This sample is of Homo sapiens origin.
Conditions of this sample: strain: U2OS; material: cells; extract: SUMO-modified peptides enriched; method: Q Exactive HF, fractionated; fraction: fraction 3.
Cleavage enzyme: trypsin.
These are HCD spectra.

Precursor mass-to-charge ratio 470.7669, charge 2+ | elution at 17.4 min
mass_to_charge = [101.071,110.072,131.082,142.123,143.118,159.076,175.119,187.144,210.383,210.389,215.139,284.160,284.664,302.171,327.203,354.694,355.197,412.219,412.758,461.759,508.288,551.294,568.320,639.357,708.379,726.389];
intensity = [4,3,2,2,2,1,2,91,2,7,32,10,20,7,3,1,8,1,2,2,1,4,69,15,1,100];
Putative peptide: TLSAPPAQR
Chance of being right: 98%
Molecular formula: C40H69N13O13; Explained intensity: 94%; Organism: Homo sapiens; Observed mass: 939.519 Da; Order taken from the database: T1-L2, P5-Q8
Ions assigned: 726.389 = y(7); 187.144 = a(2); 568.320 = y(5); 215.139 = b(2); 284.664 = y(5)++; 639.357 = y(6); 284.160 = b(3)-H2O; 355.197 = b(4)-H2O; 302.171 = b(3); 101.071 = imm(Q); 551.294 = y(5)-NH3; 175.119 = y(1); 461.759 = precursor-H2O++; 131.082 = internal SA-CO; 159.076 = internal SA; 354.694 = y(7)-H2O++; 708.379 = y(7)-H2O